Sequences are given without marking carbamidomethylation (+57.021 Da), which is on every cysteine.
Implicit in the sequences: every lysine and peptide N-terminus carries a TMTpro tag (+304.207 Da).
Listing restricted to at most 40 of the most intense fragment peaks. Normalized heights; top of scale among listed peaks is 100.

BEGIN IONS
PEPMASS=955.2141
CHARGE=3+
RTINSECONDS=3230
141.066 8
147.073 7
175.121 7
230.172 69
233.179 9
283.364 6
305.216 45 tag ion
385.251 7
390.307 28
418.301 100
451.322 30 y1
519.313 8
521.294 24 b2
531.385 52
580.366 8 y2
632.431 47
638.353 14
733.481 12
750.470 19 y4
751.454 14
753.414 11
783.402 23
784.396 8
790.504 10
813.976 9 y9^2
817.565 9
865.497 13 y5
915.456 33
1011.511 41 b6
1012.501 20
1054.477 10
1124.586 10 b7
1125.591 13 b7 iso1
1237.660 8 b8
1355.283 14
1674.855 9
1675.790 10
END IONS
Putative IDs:
#1 TDFDLDIISLKEDGLEK (secure, 99%)
Modifications: only the fixed ones | Mass error: +5.5 ppm | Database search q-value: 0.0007 | Source protein: Glutamate receptor ionotropic, kainate 3 (Grik3, B1AS29) | Protein positions: 388-404 | Neutral mass: 2862.620 Da | Residues whose order the peaks leave open: T1-D2, F3-D6, S9-E12, G14-L15

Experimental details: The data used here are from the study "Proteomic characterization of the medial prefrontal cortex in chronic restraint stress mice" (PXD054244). Organism(s): Mus musculus. The sample: material: medial prefrontal cortex. The protease here was trypsin. Instrument: Orbitrap Fusion Lumos.